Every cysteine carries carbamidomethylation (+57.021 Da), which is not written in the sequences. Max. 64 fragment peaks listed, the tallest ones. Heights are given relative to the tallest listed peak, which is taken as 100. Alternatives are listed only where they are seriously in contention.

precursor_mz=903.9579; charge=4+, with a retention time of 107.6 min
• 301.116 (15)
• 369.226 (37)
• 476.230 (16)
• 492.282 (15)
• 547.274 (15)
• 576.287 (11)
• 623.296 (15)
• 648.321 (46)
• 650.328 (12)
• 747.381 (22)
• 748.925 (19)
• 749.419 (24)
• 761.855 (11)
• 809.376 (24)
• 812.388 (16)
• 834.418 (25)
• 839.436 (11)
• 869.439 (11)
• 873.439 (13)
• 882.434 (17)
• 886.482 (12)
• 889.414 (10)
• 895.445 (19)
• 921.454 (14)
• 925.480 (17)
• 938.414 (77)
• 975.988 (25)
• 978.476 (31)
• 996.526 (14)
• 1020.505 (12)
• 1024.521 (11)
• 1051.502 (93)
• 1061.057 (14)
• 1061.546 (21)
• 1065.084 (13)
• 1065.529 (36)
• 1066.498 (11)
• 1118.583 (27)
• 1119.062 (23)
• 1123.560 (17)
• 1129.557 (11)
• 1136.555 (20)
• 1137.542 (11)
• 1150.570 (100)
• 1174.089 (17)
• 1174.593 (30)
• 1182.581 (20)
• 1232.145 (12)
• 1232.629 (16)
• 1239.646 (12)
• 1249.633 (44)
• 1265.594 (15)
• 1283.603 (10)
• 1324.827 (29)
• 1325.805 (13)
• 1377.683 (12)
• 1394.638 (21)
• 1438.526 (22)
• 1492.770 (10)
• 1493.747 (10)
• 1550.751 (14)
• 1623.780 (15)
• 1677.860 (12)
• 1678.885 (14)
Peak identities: 547.274 is y(5), 648.321 is y(6) +T, 747.381 is y(7) +V, 834.418 is y(8) +S, 921.454 is y(9) +S, 978.476 is y(10) +G, 1136.555 is y(12) +AS, 1265.594 is y(13) +E, 1394.638 is y(14) +E, 761.855 is y(15)++ +K, 1623.780 is y(16) +T, 812.388 is y(16)++, 925.480 is y(18)++ +LI, 975.988 is y(19)++ +T, 1061.057 is y(21)++ +GI, 1118.583 is y(22)++ +D, 1182.581 is y(23)++ +Q, 1232.145 is y(24)++ +V, 476.230 is b(4), 623.296 is b(5) +F, 809.376 is b(6) +W, 938.414 is b(7) +E, 1051.502 is b(8) +I, 1150.570 is b(9) +V, 1249.633 is b(10) +V, 1377.683 is b(11) +Q, 882.434 is b(15)++, 1174.089 is y(23)-NH3++, 1232.629 is b(10)-NH3, 873.439 is b(15)-H2O++, 301.116 is int QDG, 1174.593 is y(23)-NH3++ isotope
Proposed sequence: (pyro)-QLNHFWEIVVQDGITLITKEEASGSSVTAEEAK - 99%
Calculated mass: 3611.7995 Da
Mass error: +0.8 ppm
Explained intensity: 63%
Backbone bonds with an ion: 22 of 32
Protein: X-ray repair cross-complementing protein 5 (XRCC5, P13010)
Residues: 670-702
Protein's organism: Homo sapiens

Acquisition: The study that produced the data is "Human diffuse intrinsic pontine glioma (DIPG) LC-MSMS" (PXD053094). Taxon: Homo sapiens. The digestion used trypsin. Instrument used: Q Exactive HF. Fragmentation used: HCD.